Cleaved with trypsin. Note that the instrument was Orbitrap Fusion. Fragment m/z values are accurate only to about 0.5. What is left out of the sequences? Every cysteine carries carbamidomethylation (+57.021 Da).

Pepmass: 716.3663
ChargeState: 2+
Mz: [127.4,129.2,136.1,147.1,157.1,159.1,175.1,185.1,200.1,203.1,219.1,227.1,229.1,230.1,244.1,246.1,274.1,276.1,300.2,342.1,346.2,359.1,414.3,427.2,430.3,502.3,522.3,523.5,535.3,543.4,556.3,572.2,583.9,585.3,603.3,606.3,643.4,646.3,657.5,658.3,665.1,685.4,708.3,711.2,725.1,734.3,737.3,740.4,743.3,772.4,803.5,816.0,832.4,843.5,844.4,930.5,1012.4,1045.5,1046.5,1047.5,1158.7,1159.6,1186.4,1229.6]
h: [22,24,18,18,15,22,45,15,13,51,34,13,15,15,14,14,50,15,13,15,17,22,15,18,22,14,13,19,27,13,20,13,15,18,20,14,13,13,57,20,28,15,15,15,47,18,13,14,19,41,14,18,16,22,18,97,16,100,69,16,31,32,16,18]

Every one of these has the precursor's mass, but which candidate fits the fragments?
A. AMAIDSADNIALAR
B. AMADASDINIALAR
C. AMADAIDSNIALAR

It's A: AMAIDSADNIALAR.

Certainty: 99%
Peak annotations: 359.1 -> y3; 430.3 -> y4; 543.4 -> y5; 657.5 -> y6; 772.4 -> y7; 843.5 -> y8; 930.5 -> y9; 1045.5 -> y10; 523.5 -> y10++; 1158.7 -> y11; 1229.6 -> y12; 203.1 -> b2; 274.1 -> b3; 502.3 -> b5; 157.1 -> y1-H2O; 229.1 -> y2-NH3; 185.1 -> b2-H2O; 175.1 -> y1 or a2; 246.1 -> y2 or a3; 658.3 -> y6 M+1; 1046.5 -> y10 M+1